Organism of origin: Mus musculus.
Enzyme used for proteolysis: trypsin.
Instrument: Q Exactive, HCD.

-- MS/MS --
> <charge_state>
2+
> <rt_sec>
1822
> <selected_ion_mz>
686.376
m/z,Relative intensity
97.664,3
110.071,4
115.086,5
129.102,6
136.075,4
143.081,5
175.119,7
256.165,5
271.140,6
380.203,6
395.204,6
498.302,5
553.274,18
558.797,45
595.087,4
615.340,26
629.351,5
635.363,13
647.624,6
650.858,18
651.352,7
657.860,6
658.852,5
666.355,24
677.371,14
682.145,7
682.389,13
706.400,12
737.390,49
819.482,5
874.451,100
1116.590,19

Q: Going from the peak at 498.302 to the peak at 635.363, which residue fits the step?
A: The gap amounts to 137.061; the matching residue is histidine (H) at residue mass 137.059.

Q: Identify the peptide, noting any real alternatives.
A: AAIK[GG]HALSAGYR
Confidence: confident
Runners-up: none in contention

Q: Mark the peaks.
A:
m/z 110.071: imm. H
m/z 115.086: a2
m/z 136.075: imm. Y
m/z 143.081: b2
m/z 175.119: y1
m/z 256.165: b3
m/z 380.203: internal K[GG]H
m/z 395.204: y3
m/z 498.302: b4
m/z 553.274: y5
m/z 558.797: y9^2
m/z 615.340: y10^2
m/z 635.363: b5
m/z 650.858: y11^2
m/z 666.355: y6
m/z 677.371: precursor-H2O^2
m/z 706.400: b6
m/z 737.390: y7
m/z 819.482: b7
m/z 874.451: y8
m/z 1116.590: y9